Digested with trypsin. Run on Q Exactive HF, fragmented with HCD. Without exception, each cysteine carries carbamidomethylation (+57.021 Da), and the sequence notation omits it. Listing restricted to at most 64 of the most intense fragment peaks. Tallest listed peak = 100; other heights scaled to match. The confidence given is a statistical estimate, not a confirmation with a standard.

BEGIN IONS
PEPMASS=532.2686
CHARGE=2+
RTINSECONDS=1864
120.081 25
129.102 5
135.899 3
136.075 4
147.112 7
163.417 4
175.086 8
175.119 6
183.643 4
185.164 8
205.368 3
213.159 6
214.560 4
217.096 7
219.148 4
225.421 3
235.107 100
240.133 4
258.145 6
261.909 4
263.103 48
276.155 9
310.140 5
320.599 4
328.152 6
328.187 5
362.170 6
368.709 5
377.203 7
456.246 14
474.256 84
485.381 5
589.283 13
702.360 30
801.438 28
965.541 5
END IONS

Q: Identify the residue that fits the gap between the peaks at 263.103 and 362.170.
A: The match is valine (V): gap 99.067, residue mass 99.068.

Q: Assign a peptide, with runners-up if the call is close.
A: DFVLDPTEK - 99%

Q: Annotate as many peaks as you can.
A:
m/z 120.081: immonium F
m/z 129.102: y1-H2O
m/z 147.112: y1
m/z 185.164: int VL-CO
m/z 213.159: int VL
m/z 235.107: a2
m/z 258.145: y2-H2O
m/z 263.103: b2
m/z 276.155: y2
m/z 310.140: int PTE-H2O
m/z 328.152: int PTE
m/z 328.187: int VLD
m/z 362.170: b3
m/z 377.203: y3
m/z 456.246: y4-H2O
m/z 474.256: y4
m/z 589.283: y5
m/z 702.360: y6
m/z 801.438: y7

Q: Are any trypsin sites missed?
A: The peptide contains none.